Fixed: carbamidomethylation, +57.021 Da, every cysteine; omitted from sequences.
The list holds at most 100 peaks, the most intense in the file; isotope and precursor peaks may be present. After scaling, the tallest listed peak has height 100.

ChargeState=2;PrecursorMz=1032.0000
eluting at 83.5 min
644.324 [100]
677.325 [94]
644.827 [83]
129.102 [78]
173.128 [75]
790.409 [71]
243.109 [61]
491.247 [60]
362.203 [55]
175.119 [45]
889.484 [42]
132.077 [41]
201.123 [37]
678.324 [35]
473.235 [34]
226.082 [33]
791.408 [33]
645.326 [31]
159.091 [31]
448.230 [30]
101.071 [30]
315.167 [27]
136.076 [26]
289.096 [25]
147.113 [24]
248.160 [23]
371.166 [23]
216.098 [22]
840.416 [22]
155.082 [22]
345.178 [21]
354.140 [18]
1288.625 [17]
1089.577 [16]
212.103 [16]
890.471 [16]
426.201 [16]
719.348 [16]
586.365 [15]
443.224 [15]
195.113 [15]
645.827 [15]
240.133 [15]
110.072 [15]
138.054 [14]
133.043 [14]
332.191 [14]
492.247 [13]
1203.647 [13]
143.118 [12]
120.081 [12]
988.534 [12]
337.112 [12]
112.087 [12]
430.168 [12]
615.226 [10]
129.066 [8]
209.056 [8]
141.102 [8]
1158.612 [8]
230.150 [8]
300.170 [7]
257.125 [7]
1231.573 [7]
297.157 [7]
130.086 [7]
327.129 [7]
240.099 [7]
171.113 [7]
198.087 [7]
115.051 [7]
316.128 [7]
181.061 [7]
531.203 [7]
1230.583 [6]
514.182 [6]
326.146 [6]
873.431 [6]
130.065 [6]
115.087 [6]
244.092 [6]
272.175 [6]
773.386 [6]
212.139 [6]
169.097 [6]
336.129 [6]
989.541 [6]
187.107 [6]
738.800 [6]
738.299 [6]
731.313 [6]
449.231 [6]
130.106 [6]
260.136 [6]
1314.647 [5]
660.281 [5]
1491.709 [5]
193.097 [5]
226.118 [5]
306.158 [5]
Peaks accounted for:
147.113: y1
248.160: y2
362.203: y3
491.247: y4
677.325: y5
790.409: y6
889.484: y7
988.534: y8
1203.647: y10
201.123: b2
315.167: b3
443.224: b4
731.313: b6
129.102: y1-H2O
130.086: y1-NH3
230.150: y2-H2O
345.178: y3-NH3
473.235: y4-H2O
773.386: y6-NH3
297.157: b3-H2O
426.201: b4-NH3
173.128: a2
371.166: int. NQQ
101.071: imm(Q)
133.043: imm(C(cam))
159.091: imm(W)
130.106: y1-H2O+i
492.247: y4+i
678.324: y5+i
791.408: y6+i
989.541: y8+i
Possible identities:
* TVNQQCQNTVVLWENTK picked at isotope +1: about even
* TVNQQCQ[+0.9840]NTVVLWENTK: less likely
* TVNQQ[+0.9840]CQNTVVLWENTK: less likely
Organism: Homo sapiens; Observed mass: 2061.985 Da (M+1 peak)

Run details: Organism of origin: Homo sapiens. Nuclear protein extraction from stimulated PBMCs, tryptic digestion, LC-MS/MS on a Q Exactive high-resolution mass spectrometer. Cleavage enzyme: trypsin. Fragmentation was carried out by HCD.